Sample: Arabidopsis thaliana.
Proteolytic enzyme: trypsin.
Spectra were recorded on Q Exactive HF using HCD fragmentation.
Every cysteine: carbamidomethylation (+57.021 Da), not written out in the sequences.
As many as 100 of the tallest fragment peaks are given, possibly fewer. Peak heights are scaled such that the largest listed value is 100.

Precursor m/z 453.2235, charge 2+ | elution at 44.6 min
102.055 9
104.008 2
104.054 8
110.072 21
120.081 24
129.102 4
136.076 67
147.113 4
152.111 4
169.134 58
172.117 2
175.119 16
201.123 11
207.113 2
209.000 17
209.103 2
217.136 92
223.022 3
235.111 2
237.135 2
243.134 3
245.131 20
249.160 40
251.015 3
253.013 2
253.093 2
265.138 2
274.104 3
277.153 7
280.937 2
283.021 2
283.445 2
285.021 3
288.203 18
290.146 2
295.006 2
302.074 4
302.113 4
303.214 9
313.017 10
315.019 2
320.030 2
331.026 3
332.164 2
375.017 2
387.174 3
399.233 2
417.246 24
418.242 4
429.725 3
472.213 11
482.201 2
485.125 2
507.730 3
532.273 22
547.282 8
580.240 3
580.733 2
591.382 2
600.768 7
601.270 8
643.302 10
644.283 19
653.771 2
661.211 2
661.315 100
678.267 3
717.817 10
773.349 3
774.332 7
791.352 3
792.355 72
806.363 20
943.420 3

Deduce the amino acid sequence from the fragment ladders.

At charge 2+, a precursor m/z of 453.2235 gives a neutral mass of 904.432 Da.

y series, reading in from the C-terminus, initial value water plus a proton (19.018):
y1 175.119: +156.101 = R
y2 288.203: +113.084 = L/I
y3 417.246: +129.043 = E
y4 532.273: +115.027 = D
y5 661.315: +129.042 = E
y6 792.355: +131.040 = M
Step from the final y ion to the whole peptide (MH+): 113.08 = L/I

Record: peptide IMEDELR, matched; mass 904.432 Da, calculated. The steps do not tell L from I, so the letters chosen there are not shown by the ladders.

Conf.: very high, 99%
Annotation: 661.32: y5; 217.14: a2; 792.36: y6; 417.25: y3; 532.27: y4; 245.13: b2; 644.28: y5-NH3; 288.20: y2; 175.12: y1; 643.30: y5-H2O; 102.06: imm E; 104.05: imm M; 243.13: int. EL; 399.23: y3-H2O